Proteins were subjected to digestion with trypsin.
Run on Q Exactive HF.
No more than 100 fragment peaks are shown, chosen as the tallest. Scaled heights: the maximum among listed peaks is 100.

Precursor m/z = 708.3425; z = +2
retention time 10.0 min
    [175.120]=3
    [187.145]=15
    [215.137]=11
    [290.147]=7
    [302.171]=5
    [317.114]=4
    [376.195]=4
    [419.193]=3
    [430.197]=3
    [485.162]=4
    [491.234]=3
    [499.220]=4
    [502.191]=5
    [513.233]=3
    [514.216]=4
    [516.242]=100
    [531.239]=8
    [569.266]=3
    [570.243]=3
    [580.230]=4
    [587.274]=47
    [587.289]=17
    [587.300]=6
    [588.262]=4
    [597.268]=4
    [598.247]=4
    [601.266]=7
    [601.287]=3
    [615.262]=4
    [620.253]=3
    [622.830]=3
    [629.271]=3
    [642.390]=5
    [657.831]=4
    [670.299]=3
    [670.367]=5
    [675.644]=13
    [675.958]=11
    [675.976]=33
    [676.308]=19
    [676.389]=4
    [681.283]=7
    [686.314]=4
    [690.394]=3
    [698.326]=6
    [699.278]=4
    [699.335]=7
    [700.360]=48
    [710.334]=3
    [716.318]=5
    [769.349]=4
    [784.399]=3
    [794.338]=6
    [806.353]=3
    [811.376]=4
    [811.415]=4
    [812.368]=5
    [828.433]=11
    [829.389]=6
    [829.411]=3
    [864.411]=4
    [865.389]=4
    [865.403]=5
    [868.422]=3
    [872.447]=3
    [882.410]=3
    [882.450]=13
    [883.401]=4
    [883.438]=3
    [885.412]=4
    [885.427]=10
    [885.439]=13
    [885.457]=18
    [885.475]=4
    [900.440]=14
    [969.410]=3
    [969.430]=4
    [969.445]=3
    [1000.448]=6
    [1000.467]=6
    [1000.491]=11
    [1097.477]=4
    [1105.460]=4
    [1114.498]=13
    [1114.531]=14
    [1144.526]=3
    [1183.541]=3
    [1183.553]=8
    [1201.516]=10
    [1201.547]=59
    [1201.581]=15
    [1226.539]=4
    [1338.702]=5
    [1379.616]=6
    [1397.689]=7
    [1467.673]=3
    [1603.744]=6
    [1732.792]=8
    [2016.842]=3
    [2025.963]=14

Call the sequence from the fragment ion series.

Precursor m/z = 708.3425, charge = 2+, neutral mass = 1414.670 Da.

y ions, from the C-terminus, starting at water plus a proton (19.018):
y1 175.120: +156.102 = R
y2 290.147: +115.027 = D
y3 419.193: +129.046 = E
y4 516.242: +97.049 = P
y5 587.274: +71.032 = A
y6 700.360: +113.086 = L/I
y7 828.433: +128.073 = Q
y8 885.439: +57.006 = G
y9 1000.467: +115.028 = D
y10 1114.498: +114.031 = N
y11 1201.547: +87.049 = S
Between the last y ion and the whole peptide (MH+): 214.13 = a gap that could be L/I + T

For the b series, read from the N-terminus and start from a proton (1.007):
b2 215.137: +214.130 = a gap that could be L/I + T
b3 302.171: +87.034 = S
b5 531.239: +229.068 = a gap that could be D + N
b6 588.262: +57.023 = G
b7 716.318: +128.056 = Q
b8 829.411: +113.093 = L/I
b9 900.440: +71.029 = A

These steps get as far as [214.130 Da]SNDGQLAPEDR, leaving the gaps open. L stands for leucine or isoleucine, which have the same mass.

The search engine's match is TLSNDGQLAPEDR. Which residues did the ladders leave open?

TL weighs 214.132, for the gap of 214.130.
Calculated mass 1414.669 Da; observed 1414.670 Da.

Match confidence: confident
Marked peaks:
- 175.120: y1
- 290.147: y2
- 419.193: y3
- 516.242: y4
- 587.274: y5
- 700.360: y6
- 828.433: y7
- 885.439: y8
- 1000.467: y9
- 1114.498: y10
- 1201.547: y11
- 601.266: y11 2+
- 215.137: b2
- 302.171: b3
- 531.239: b5
- 588.262: b6
- 716.318: b7
- 829.411: b8
- 900.440: b9
- 499.220: y4-NH3
- 569.266: y5-H2O
- 868.422: y8-NH3
- 1097.477: y10-NH3
- 1183.541: y11-H2O
- 513.233: b5-H2O
- 514.216: b5-NH3
- 570.243: b6-H2O
- 812.368: b8-NH3
- 883.401: b9-NH3
- 187.145: a2
- 872.447: a9
- 699.335: prec-H2O 2+